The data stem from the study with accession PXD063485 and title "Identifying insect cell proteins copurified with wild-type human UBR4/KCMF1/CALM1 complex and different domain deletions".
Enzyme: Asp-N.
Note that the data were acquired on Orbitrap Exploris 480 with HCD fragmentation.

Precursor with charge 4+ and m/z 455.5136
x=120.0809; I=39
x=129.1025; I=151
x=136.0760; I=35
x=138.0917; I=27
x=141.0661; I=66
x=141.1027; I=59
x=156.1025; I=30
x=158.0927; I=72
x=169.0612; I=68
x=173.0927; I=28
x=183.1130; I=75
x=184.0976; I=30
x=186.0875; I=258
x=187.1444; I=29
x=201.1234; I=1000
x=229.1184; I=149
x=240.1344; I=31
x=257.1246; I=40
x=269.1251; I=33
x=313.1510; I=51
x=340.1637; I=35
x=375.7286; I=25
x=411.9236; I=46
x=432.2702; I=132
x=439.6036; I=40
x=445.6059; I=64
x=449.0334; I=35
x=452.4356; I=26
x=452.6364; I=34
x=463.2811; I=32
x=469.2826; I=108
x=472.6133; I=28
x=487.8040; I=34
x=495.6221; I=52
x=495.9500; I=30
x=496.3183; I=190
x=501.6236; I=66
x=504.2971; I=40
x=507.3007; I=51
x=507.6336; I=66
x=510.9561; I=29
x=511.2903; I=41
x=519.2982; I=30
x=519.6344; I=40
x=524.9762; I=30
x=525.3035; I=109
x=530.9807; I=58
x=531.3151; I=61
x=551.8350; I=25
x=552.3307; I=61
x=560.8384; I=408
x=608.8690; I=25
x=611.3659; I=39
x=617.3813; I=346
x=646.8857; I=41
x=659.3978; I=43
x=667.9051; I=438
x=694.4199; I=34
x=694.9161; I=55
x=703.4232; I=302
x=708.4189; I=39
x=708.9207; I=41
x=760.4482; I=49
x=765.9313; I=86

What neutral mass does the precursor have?
A neutral mass of 1818.025 Da follows from (m/z − 1.00728) × 4.

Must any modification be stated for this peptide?
No, nothing to report.

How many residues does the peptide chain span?
Peptide length = 16 residues.

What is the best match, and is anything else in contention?
1. DLANATIEKPKHGRRL, 0.99

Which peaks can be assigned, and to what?
| m/z | ion |
|---|---|
| 158.0927 | int AN-CO |
| 173.0927 | int AT |
| 186.0875 | int AN |
| 201.1234 | a2 |
| 229.1184 | b2 |
| 257.1246 | int ANA |
| 411.9236 | y10+++ |
| 432.2702 | y7++ |
| 445.6059 | y11+++ |
| 469.2826 | y12+++ |
| 487.8040 | y8-NH3++ |
| 496.3183 | y8++ |
| 507.3007 | y13+++ |
| 507.6336 | y13+++ 13C |
| 530.9807 | y14+++ |
| 531.3151 | y14+++ 13C |
| 551.8350 | y9-H2O++ |
| 552.3307 | y9-NH3++ |
| 560.8384 | y9++ |
| 608.8690 | y10-NH3++ |
| 617.3813 | y10++ |
| 659.3978 | y11-NH3++ |
| 667.9051 | y11++ |
| 694.4199 | y12-H2O++ |
| 694.9161 | y12-NH3++ |
| 703.4232 | y12++ |
| 760.4482 | y13++ |

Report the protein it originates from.
Glucose-induced degradation protein 8 homolog isoform X1 (LOC113502272, A0A7E5WFU8), residues 223 to 238.

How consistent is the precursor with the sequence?
The calculated m/z comes out at 455.5129, for an error of +1.6 ppm.